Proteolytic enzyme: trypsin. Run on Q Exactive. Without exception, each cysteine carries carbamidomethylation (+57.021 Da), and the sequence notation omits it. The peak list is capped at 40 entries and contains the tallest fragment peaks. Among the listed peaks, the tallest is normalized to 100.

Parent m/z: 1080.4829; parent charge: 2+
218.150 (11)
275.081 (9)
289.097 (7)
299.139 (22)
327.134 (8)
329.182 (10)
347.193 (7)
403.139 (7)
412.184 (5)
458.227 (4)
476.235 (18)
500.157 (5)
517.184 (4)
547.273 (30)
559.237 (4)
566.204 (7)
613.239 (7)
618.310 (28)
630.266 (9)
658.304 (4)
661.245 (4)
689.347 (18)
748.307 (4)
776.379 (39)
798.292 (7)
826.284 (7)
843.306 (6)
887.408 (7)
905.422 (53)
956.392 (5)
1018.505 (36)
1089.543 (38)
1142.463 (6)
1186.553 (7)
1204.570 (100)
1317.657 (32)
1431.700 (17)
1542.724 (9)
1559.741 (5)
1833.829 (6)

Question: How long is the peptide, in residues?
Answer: 20 residues in total.

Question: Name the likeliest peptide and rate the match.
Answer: YYGGCQNIDAIESAAAEEAK (99%)

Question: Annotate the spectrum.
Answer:
  1204.570 y12+
  905.422 y9+
  776.379 y8+
  1089.543 y11+
  1018.505 y10+
  1317.657 y13+
  547.273 y5+
  618.310 y6+
  299.139 a2+
  689.347 y7+
  476.235 y4+
  1431.700 y14+
  218.150 y2+
  329.182 y3-H2O+
  1542.724 y15-NH3+
  275.081 int. GGC
  327.134 b2+
  347.193 y3+
  826.284 b7-NH3+
  1186.553 y12-H2O+
  403.139 int. CQN
  887.408 y9-H2O+
  289.097 int. CQ
  1142.463 b10+
  1833.829 y18+
  843.306 b7+
  956.392 b8+
  458.227 y4-H2O+

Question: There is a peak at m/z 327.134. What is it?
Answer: That peak, m/z 327.134, is b2+: the first 2 residues (YY), charge 1+.

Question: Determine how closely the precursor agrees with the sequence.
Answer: From the calculated m/z, 1080.4811, an error of +1.6 ppm follows.